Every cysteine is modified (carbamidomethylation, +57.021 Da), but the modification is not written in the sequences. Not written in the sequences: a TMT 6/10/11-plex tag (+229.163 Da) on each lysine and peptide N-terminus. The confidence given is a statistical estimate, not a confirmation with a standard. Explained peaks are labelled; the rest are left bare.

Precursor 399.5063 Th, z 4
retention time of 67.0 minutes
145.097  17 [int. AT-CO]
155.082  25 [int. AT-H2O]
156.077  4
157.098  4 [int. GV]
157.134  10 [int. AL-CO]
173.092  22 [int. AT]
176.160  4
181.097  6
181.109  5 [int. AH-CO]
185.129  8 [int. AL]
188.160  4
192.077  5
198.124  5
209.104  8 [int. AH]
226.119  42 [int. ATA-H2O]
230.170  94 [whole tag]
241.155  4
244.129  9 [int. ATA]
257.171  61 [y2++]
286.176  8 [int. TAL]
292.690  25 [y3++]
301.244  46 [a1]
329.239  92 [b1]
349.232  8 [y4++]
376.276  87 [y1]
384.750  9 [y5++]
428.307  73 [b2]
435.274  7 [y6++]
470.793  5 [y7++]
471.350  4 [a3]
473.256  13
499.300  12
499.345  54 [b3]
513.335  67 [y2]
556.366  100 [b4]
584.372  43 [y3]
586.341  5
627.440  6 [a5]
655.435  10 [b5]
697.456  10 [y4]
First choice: VVAGVATALAHK [99%]
Calculated monoisotopic mass: 1593.9972 Da | Precursor error: -0.7 ppm | Neutral mass: 1593.996 Da | Order not fixed by the main ion series: none

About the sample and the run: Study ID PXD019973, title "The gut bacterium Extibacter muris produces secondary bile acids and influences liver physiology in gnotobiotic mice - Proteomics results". Source species: Mus musculus. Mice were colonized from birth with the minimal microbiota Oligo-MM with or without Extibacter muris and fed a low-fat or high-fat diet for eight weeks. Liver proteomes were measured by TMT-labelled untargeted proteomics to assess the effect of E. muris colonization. Sample details: material: liver. Proteolysis: trypsin. Spectra were acquired on Q Exactive HF.